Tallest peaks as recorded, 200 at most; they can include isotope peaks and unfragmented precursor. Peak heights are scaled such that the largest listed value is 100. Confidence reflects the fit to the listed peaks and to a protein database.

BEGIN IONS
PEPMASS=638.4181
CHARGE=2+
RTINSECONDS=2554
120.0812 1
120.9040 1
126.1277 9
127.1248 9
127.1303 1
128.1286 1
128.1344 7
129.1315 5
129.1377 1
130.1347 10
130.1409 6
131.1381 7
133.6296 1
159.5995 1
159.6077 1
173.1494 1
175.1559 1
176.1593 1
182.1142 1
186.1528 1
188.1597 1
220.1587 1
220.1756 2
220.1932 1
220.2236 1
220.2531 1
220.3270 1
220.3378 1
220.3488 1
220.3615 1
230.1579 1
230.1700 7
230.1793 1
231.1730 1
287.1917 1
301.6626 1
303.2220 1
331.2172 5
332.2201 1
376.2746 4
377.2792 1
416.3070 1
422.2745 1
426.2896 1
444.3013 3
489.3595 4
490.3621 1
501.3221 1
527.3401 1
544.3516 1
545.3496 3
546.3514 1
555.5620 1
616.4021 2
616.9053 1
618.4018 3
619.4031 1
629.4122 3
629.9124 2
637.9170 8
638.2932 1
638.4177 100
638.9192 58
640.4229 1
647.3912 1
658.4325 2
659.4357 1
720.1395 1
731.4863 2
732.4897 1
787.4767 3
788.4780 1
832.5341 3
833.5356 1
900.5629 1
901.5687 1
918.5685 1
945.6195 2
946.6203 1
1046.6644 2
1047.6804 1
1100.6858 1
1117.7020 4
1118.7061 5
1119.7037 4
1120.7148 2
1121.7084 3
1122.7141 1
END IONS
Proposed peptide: (+229.16)-TITLELK(+229.16)
Confidence: confident
Chemical formula: C53[13C]8H108N10[15N]2O16; Calculated monoisotopic mass: 1274.8215 Da; Bonds covered: 6 of 6; From protein: Small ribosomal subunit protein uS8 (rpsH, A0A6P1ZCN8); Protein positions: 55-61; Protein's organism: Oceanidesulfovibrio marinus; Order taken from the database: none
Labelled peaks:
m/z 126.13: tag reporter
m/z 127.12: tag reporter
m/z 127.13: tag reporter
m/z 128.13: tag reporter
m/z 128.13: tag reporter
m/z 129.13: tag reporter
m/z 129.14: tag reporter
m/z 130.13: tag reporter
m/z 130.14: tag reporter
m/z 131.14: tag reporter
m/z 230.17: intact tag
m/z 231.17: intact tag M+1
m/z 303.22: a1
m/z 331.22: b1
m/z 332.22: b1 M+1
m/z 376.27: y1
m/z 377.28: y1 M+1
m/z 416.31: a2
m/z 426.29: b2-H2O
m/z 444.30: b2
m/z 489.36: y2
m/z 490.36: y2 M+1
m/z 527.34: b3-H2O
m/z 545.35: b3
m/z 546.35: b3 M+1
m/z 618.40: y3
m/z 619.40: y3 M+1
m/z 629.41: precursor-H2O²⁺
m/z 629.91: precursor-H2O²⁺ M+1
m/z 638.42: precursor²⁺
m/z 638.92: precursor²⁺ M+1
m/z 640.42: b4-H2O
m/z 658.43: b4
m/z 659.44: b4 M+1
m/z 731.49: y4
m/z 732.49: y4 M+1
m/z 787.48: b5
m/z 788.48: b5 M+1
m/z 832.53: y5
m/z 833.54: y5 M+1
m/z 900.56: b6
m/z 901.57: b6 M+1
m/z 945.62: y6
m/z 946.62: y6 M+1

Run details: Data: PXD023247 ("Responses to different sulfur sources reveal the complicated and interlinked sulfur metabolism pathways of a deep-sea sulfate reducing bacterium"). The sample material stems from Oceanidesulfovibrio marinus. Protease: trypsin. Fragmentation was carried out by HCD, with Q Exactive Plus as the instrument.